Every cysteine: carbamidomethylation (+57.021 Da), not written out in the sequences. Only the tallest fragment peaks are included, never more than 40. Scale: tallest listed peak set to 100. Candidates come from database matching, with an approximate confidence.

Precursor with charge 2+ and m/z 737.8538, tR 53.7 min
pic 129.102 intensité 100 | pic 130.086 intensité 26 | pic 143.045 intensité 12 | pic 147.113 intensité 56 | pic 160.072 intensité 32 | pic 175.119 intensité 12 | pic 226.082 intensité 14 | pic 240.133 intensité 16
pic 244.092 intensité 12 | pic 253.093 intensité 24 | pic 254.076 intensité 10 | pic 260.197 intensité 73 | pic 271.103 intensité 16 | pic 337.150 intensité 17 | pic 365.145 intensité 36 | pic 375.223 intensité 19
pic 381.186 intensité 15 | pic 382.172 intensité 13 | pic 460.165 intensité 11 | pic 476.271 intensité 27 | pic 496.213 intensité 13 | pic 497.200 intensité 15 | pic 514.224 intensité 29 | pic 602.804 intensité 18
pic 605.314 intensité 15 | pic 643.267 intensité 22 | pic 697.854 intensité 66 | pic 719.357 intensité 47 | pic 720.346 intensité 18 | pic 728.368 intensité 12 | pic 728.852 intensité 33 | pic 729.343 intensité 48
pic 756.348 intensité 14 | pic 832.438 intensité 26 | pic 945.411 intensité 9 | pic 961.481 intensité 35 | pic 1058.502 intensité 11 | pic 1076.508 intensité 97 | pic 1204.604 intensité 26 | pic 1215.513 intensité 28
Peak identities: 147.113 y1, 260.197 y2, 375.223 y3, 476.271 y4, 605.314 y5, 719.357 y6, 832.438 y7, 961.481 y8, 1076.508 y9, 1204.604 y10, 602.804 y10^2, 143.045 b1, 271.103 b2, 514.224 b4, 643.267 b5, 756.348 b6, 1215.513 b10, 129.102 y1-H2O, 130.086 y1-NH3, 1058.502 y9-H2O, 253.093 b2-H2O, 254.076 b2-NH3, 381.186 b3-H2O, 382.172 b3-NH3, 496.213 b4-H2O, 497.200 b4-NH3, 728.852 p-H2O^2, 729.343 p-NH3^2, 226.082 internal NE-H2O, 244.092 internal NE, 460.165 internal NETD
Candidates, best first:
#1 [+27.9949]-NQKDEINETDLK - probable, 90%
PTMs: formylation on the N-terminus | Molecular formula: C60H99N17O26 | Precursor mass error: -1.1 ppm | Share of listed intensity explained: 81% | Bond coverage: 11 of 11 | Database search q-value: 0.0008 | Protein: Amino acid transporter heavy chain SLC3A2 (Slc3a2, P10852) | Residues: 160-171 | Taxon: Mus musculus | Measured neutral mass: 1473.693 Da | Residues whose order the peaks leave open: none

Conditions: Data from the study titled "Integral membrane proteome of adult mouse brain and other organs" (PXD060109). The origin of the sample is Mus musculus. Sample details: genotype: wild type; material: forebrain; extract: integral membrane fraction (carbonate-extracted); time: adult. The peptides come from proteins digested with trypsin.